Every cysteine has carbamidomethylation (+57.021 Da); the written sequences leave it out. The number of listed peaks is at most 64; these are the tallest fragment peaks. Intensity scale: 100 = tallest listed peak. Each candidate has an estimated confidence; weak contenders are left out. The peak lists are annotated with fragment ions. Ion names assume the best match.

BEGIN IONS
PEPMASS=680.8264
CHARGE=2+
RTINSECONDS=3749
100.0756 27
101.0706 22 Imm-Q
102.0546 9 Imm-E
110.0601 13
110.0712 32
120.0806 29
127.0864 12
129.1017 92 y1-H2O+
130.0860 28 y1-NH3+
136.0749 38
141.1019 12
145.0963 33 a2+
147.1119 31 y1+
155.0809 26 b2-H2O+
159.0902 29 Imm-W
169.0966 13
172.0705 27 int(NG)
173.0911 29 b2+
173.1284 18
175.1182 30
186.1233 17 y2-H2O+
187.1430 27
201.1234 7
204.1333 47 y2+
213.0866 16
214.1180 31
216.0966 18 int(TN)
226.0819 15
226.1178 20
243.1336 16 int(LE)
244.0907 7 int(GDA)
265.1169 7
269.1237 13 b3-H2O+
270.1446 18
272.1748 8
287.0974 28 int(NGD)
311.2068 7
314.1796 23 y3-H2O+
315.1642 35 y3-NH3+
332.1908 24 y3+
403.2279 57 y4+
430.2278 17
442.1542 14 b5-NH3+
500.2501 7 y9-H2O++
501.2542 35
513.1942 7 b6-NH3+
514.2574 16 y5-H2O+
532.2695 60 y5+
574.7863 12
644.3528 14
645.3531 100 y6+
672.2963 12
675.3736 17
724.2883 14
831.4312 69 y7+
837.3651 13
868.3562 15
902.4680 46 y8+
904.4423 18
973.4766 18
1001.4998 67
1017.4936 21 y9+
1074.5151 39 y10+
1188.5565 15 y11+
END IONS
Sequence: ATNGDAWLEAQGK
Certainty: 99%
PTMs: none | Explained intensity: 61% | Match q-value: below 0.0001 | Source protein: DnaK (MEDL_37204, A0A8S3T4L3) | Organism: Mytilus edulis | Measured neutral mass: 1359.638 Da

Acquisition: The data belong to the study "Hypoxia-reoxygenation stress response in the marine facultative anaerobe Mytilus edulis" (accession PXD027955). Sample organism: Mytilus edulis. Experimental condition: material: digestive gland mitochondria; extract: phosphoprotein enrichment; treatment: hypoxia-reoxygenation (10 min anoxia, 15 min reoxygenation). The protease used was trypsin. Spectrometer: Q Exactive.